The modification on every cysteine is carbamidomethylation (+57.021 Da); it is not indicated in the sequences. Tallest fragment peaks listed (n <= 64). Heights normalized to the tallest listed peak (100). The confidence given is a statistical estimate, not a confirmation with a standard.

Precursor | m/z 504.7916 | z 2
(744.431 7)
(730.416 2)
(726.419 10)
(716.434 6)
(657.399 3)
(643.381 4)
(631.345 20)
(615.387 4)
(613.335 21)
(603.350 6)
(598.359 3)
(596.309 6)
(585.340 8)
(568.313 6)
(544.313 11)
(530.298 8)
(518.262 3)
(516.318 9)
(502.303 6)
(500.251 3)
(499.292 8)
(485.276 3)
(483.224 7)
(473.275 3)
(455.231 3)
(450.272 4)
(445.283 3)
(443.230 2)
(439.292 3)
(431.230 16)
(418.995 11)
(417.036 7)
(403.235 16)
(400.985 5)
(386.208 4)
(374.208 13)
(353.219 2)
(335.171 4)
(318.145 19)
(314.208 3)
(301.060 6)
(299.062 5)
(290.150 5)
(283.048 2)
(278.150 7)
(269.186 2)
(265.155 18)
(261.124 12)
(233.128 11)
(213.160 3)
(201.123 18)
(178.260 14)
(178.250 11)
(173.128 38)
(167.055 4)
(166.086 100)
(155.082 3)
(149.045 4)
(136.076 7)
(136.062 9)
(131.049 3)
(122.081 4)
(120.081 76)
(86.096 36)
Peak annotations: 166.086 -> y1 +F; 265.155 -> y2 +V; 201.123 -> b2 +SL; 314.208 -> b3 +L; 631.345 -> b6 +GPY; 744.431 -> b7 +L; 353.219 -> b4-H2O; 450.272 -> b5-H2O; 613.335 -> b6-H2O; 726.419 -> b7-H2O; 173.128 -> a2; 603.350 -> a6; 716.434 -> a7; 155.082 -> internal-GP; 213.160 -> internal-LV; 233.128 -> internal-PY-CO; 261.124 -> internal-PY; 318.145 -> internal-GPY; 374.208 -> internal-PYL; 431.230 -> internal-LGPY; 473.275 -> internal-PYLV; 86.096 -> imm. L/I; 120.081 -> imm. F; 136.076 -> imm. Y
Peptide: SLLGPYLVF
Est. probability: 98%
Modified residues: none
Formula: C51H77N9O12
Precursor mass error: -0.5 ppm
Explained intensity: 67%
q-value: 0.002
Protein's organism: Homo sapiens
Measured neutral mass: 1007.569 Da
Termini: one end was not made by the enzyme
Order taken from the database: S1-L2, G4-Y6

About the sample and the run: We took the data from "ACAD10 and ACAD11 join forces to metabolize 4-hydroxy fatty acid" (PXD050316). The origin of the sample is Homo sapiens. HA/SBP-tagged ACAD10 affinity-purified from HepG2 lysate with anti-HA or streptavidin beads; S-Trap digestion with trypsin/LysC; nano-LC reversed-phase C18 gradient; Orbitrap Fusion Lumos DDA with HCD, Orbitrap MS1/MS2; Proteome Discoverer Sequest search. Conditions of this sample: material: cell lysate affinity pull-down; extract: anti-HA pull-down. Digested with trypsin. The fragmentation method was HCD, and the measurements were made on Orbitrap Fusion Lumos.